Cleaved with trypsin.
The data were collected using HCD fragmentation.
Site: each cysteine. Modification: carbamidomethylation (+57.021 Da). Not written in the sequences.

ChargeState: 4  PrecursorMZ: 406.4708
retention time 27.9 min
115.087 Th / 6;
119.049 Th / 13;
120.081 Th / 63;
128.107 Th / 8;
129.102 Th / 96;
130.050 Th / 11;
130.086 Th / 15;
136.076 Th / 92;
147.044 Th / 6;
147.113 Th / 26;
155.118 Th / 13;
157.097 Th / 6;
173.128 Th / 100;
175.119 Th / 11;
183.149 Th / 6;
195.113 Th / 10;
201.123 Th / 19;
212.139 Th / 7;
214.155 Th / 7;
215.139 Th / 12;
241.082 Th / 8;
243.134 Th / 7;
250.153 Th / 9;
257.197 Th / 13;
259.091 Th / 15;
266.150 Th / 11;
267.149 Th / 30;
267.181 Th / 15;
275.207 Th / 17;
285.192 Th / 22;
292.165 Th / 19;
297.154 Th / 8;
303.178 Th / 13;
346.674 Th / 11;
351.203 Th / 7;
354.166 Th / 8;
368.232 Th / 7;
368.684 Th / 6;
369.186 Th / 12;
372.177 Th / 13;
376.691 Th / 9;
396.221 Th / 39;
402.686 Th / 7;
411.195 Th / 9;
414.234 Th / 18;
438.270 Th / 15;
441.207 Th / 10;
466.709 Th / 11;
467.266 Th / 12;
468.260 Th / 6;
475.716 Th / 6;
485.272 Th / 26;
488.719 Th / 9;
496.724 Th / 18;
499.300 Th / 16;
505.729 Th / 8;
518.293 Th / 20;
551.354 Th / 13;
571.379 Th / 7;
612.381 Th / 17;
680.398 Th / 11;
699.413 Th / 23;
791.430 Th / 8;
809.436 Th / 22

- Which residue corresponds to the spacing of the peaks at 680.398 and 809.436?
  The gap equals 129.038 and corresponds to glutamate (E), which has a residue mass of 129.043.

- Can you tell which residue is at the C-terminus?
  K = lysine.

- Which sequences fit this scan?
  KGVEAESIEELYKK, 0.99

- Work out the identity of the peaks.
  147.113 = y1 +K, 275.207 = y2 +K, 438.270 = y3 +Y, 551.354 = y4 +L, 680.398 = y5 +E, 809.436 = y6 +E, 285.192 = b3 +KGV, 414.234 = b4 +E, 485.272 = b5 +A, 129.102 = y1-H2O, 130.086 = y1-NH3, 791.430 = y6-H2O, 267.181 = b3-H2O, 396.221 = b4-H2O, 467.266 = b5-H2O, 257.197 = a3, 354.166 = internal-IEE-H2O, 372.177 = internal-IEE, 136.076 = imm. Y